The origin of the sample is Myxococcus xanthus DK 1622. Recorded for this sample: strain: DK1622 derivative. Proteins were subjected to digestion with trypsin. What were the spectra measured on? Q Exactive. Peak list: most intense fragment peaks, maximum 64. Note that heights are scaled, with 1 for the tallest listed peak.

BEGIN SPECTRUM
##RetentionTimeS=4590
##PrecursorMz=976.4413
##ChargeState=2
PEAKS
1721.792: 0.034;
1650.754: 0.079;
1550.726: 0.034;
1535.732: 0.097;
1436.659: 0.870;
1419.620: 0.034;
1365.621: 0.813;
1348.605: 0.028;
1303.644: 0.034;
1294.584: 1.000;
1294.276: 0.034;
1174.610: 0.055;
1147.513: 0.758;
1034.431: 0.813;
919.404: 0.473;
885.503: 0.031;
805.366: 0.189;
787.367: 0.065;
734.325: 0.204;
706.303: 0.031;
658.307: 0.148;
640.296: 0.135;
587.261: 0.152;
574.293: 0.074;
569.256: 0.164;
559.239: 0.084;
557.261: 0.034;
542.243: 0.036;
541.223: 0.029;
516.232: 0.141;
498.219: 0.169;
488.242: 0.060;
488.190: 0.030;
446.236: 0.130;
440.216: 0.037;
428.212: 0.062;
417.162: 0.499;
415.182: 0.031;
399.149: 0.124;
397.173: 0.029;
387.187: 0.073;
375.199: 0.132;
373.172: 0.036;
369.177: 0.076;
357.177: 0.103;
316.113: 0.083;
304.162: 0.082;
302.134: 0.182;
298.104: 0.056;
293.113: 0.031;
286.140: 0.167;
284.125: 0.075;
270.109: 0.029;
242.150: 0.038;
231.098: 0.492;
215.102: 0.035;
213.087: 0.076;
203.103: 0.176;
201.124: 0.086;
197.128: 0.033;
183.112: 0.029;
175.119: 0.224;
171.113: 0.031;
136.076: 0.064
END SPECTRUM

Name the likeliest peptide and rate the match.
TEADVAAFIDNAC[+57.0215]QAAER [secure, 99%]

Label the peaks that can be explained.
y1 at 175.12, y2 at 304.16, y3 at 375.20, y4 at 446.24, y5 at 574.29, y6 at 734.33, y8 at 919.40, y9 at 1034.43, y11 at 1294.58, y12 at 1365.62, y13 at 1436.66, y14 at 1535.73, y15 at 1650.75, y16 at 1721.79, b2 at 231.10, b3 at 302.13, b4 at 417.16, b5 at 516.23, b7 at 658.31, b8 at 805.37, y12-NH3 at 1348.61, y13-NH3 at 1419.62, b2-H2O at 213.09, b3-H2O at 284.13, b4-H2O at 399.15, b5-H2O at 498.22, b6-H2O at 569.26, b7-H2O at 640.30, b8-H2O at 787.37, a2 at 203.10, internal VA at 171.11, internal DV at 215.10, internal VAA at 242.15, internal ADV at 286.14, internal EAD-H2O at 298.10, internal EAD at 316.11, internal ADVA at 357.18, internal EADV at 415.18